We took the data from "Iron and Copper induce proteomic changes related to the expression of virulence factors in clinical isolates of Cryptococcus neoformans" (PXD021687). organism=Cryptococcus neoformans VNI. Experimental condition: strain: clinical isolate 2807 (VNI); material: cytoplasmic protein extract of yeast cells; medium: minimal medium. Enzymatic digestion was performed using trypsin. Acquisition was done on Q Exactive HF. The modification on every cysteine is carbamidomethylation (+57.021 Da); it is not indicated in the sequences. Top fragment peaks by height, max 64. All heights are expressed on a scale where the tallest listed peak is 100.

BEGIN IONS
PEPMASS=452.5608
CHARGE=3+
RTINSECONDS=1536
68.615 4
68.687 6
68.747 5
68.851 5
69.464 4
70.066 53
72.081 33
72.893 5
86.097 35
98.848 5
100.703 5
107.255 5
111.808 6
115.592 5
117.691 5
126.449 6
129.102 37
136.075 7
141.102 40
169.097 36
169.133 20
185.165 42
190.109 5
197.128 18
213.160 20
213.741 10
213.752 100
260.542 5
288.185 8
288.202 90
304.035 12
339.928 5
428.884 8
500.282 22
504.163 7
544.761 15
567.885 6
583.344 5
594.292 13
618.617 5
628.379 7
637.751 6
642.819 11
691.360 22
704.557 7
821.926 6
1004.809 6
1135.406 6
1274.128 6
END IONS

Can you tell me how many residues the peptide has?
12 residues.

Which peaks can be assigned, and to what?
288.20 y2, 70.07 imm(P), 141.10 a2, 169.10 b2, 86.10 imm(L/I), 72.08 imm(V), 500.28 y4, 169.13 internal-PV-CO, 197.13 internal-PV, 544.76 y9 2+, 594.29 y10 2+, 642.82 y11 2+, 428.88 y11 3+, 628.38 y5

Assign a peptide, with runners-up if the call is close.
APVNGECKPDIR (0.99)